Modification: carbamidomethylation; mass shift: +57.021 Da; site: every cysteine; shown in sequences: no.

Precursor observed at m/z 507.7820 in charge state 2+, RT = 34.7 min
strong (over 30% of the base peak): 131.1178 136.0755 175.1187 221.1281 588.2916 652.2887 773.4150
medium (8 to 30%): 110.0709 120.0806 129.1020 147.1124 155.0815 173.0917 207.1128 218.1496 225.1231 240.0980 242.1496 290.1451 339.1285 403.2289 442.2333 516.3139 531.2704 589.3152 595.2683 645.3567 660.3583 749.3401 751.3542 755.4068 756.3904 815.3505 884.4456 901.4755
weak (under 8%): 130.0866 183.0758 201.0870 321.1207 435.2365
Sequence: IQQEIIDR
Chance of being right: 99%
Formula: C43H75N13O15
Error: -1.1 ppm
Intensity explained: 39%
Bonds covered: 7 of 7
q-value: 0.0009
Protein: aconitate hydratase (acnA1, Q1LN08)
Location: 486-493
Species: Cupriavidus metallidurans
Ion assignments: {"175.1187": "y1", "225.1231": "b2-NH3", "242.1496": "b2", "290.1451": "y2", "403.2289": "y3", "442.2333": "y7-H2O^2", "516.3139": "y4", "645.3567": "y5", "755.4068": "y6-H2O", "756.3904": "y6-NH3", "773.4150": "y6", "884.4456": "y7-NH3", "901.4755": "y7"}
Likely also present: EAYGCM[Oxidation]IR [z=2] - b2 201.0870, y3 435.2365, y4 595.2683, y5 652.2887, y6 815.3505

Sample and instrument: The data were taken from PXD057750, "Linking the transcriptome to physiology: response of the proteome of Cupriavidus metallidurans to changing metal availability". The origin of the sample is Cupriavidus metallidurans CH34. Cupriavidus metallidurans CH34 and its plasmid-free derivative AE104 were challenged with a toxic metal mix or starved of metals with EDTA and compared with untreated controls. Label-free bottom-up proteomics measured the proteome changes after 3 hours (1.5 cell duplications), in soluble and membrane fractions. Enzyme used for proteolysis: trypsin. The fragmentation method was HCD, and the measurements were made on Orbitrap Exploris 480.